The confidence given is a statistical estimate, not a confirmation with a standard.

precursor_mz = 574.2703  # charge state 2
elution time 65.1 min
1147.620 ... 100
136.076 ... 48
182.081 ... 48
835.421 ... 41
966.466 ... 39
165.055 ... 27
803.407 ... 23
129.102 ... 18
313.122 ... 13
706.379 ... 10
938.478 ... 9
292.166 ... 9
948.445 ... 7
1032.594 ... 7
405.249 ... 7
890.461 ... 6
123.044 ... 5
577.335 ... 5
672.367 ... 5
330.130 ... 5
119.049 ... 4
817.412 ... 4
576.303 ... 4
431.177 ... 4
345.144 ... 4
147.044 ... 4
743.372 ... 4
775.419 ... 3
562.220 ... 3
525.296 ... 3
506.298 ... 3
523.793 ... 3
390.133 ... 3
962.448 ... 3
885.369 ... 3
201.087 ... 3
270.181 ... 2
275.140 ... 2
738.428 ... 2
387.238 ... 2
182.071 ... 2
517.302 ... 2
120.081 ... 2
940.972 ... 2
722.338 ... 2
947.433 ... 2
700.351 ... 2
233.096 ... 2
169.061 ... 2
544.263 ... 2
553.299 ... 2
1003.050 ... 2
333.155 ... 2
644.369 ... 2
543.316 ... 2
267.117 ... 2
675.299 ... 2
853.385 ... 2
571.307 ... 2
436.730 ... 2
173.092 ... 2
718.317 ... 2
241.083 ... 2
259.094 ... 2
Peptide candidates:
1. YKITAEEMY 99%
Elemental formula: C52H78N10O17S | Precursor mass error: -0.6 ppm | Explained intensity: 47% | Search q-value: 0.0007 | From protein: Splicing factor 3B subunit 6 (SF3B6, Q9Y3B4) | Protein positions: 28-36 | Organism: Homo sapiens | Precursor neutral mass: 1146.526 Da | Order not fixed by the main ion series: Y1-K2
What each peak is: 136.076 immonium Y; 182.081 y1; 835.421 b7; 966.466 b8; 313.122 y2; 706.379 b6; 292.166 b2; 948.445 b8-18; 405.249 b3; 577.335 b5; 330.130 internal-AEE; 817.412 b7-18; 431.177 internal-TAEE; 506.298 b4; 390.133 internal-EEM; 201.087 internal-AE; 275.140 b2-17; 387.238 b3-18; 173.092 internal-TA; 241.083 internal-EE-18; 259.094 internal-EE

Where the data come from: Sampled organism(s): Homo sapiens. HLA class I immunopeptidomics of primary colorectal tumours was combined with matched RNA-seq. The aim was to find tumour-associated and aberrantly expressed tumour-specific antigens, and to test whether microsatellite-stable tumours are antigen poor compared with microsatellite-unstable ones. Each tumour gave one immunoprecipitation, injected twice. Recorded for this sample: material: primary tumor tissue (colon); clinical group: colorectal adenocarcinoma; extract: HLA class I peptides (W6/32 immunoprecipitation). No enzymatic digestion preceded the measurement of these peptides. Spectrometer: Orbitrap Ascend.